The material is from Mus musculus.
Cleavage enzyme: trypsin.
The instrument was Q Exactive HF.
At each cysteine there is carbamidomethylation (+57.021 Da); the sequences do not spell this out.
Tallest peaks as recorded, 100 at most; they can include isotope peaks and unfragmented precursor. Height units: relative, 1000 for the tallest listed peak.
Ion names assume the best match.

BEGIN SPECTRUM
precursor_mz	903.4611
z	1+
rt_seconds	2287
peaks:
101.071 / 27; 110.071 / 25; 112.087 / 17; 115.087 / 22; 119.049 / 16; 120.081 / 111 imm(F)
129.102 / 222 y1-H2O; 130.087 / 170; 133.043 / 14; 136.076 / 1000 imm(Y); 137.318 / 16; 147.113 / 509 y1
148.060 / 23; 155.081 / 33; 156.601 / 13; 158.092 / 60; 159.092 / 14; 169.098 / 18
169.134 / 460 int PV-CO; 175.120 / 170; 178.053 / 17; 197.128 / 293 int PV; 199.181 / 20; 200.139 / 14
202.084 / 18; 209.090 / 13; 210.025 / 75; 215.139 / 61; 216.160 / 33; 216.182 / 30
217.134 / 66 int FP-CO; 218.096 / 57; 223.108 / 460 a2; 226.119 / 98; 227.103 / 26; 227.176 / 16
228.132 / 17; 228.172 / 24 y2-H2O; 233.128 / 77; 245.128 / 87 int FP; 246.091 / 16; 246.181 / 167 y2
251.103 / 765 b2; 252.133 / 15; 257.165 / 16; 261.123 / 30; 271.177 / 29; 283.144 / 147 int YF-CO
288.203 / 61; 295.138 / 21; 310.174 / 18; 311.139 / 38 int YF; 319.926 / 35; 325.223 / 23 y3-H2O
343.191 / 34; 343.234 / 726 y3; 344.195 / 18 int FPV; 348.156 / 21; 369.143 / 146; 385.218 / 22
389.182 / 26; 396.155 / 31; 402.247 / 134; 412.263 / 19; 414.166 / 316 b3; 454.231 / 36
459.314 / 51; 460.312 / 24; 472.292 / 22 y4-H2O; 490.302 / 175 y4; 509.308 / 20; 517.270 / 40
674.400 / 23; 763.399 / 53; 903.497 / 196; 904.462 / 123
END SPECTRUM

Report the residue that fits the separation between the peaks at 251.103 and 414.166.
It works out to 163.063, which fits tyrosine (Y) (residue mass 163.063).

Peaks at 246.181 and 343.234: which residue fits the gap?
Between the peaks lies a gap of 97.053, matching proline (P), for which the residue mass is 97.053.

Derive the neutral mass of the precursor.
The neutral mass is 902.454 Da, from (m/z − 1.00728) × 1.

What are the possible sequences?
SYYFPVK
Assignment confidence: good

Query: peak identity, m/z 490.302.
Ion: y4. m/z: 490.302. Corresponds to the last 4 residues (FPVK), charge 1+.